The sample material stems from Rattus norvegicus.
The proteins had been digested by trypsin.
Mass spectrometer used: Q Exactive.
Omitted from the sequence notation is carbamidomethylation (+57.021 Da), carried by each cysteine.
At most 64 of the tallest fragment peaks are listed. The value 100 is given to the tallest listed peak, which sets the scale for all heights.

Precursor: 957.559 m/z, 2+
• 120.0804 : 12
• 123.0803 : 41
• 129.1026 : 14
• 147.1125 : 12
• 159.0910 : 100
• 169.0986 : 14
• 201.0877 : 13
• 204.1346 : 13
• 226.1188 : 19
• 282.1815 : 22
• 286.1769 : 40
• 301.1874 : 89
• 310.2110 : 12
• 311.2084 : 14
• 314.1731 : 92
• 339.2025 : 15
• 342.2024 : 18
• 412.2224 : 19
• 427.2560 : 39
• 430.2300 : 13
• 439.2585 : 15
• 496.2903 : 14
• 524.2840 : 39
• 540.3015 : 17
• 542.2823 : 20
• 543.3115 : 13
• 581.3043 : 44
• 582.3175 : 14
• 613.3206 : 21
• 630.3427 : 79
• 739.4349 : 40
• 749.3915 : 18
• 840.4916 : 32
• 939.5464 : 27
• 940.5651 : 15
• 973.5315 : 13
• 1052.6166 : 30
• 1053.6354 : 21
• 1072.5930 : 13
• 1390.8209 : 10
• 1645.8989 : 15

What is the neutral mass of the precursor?
First m/z − 1.00728, then × 2: 1913.103 Da.

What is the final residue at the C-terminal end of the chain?
Lysine, K.

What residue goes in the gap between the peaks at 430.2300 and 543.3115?
The peaks are 113.0815 apart, matching leucine or isoleucine (L/I) with residue mass 113.0841.

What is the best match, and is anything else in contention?
[Gln->pyro-Glu]-QLLWGPALLVTPVLEPGK
Match confidence: firm, 99%
Other contenders: none found

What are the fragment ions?
129.10 → y1-H2O
147.11 → y1
159.09 → imm. W
204.13 → y2
226.12 → int. GPA
282.18 → int. PAL
301.19 → y3
310.21 → a3
339.20 → int. GPAL
342.20 → int. VLE
412.22 → y4-H2O
430.23 → y4
496.29 → a4
524.28 → b4
543.31 → y5
581.30 → b5
739.43 → y7
749.39 → b7
840.49 → y8
939.55 → y9
1052.62 → y10
1390.82 → y14

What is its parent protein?
Lysosomal alpha-glucosidase (Gaa, A6HL76), residues 743 to 760.